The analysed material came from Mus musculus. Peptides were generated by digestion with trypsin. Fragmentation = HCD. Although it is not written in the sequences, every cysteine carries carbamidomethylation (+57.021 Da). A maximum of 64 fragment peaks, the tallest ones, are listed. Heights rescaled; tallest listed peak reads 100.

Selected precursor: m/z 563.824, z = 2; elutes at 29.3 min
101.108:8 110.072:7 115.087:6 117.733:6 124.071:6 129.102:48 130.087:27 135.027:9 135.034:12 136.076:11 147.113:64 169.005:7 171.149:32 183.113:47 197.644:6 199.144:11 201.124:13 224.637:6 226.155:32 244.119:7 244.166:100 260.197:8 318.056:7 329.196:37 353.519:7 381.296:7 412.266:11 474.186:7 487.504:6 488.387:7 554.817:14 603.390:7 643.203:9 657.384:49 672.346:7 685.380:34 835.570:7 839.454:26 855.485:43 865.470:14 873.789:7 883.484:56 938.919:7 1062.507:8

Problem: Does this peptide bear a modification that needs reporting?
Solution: The answer is no.

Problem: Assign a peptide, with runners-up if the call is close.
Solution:
#1 VVGRCLPTPK | 99%

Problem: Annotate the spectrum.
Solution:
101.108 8 K immonium
110.072 7 unknown
115.087 6 unknown
117.733 6 unknown
124.071 6 unknown
129.102 48 y1-H2O
130.087 27 y1-NH3
135.027 9 unknown
135.034 12 unknown
136.076 11 unknown
147.113 64 y1
169.005 7 unknown
171.149 32 a2
183.113 47 unknown
197.644 6 unknown
199.144 11 b2
201.124 13 unknown
224.637 6 unknown
226.155 32 y2-H2O
244.119 7 unknown
244.166 100 y2
260.197 8 unknown
318.056 7 unknown
329.196 37 unknown
353.519 7 unknown
381.296 7 unknown
412.266 11 b4
474.186 7 unknown
487.504 6 unknown
488.387 7 unknown
554.817 14 precursor-H2O^2+
603.390 7 unknown
643.203 9 unknown
657.384 49 a6
672.346 7 unknown
685.380 34 b6
835.570 7 unknown
839.454 26 unknown
855.485 43 a8
865.470 14 b8-H2O
873.789 7 unknown
883.484 56 b8
938.919 7 unknown
1062.507 8 unknown

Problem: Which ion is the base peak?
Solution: That's y2 at m/z 244.166, in other words the last 2 residues (PK), charge 1+.

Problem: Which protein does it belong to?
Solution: Large ribosomal subunit protein eL20 (Rpl18a, P62717), residues 12 to 21.

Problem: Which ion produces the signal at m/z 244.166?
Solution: m/z 244.166 is assigned as y2, that is, the last 2 residues (PK), charge 1+.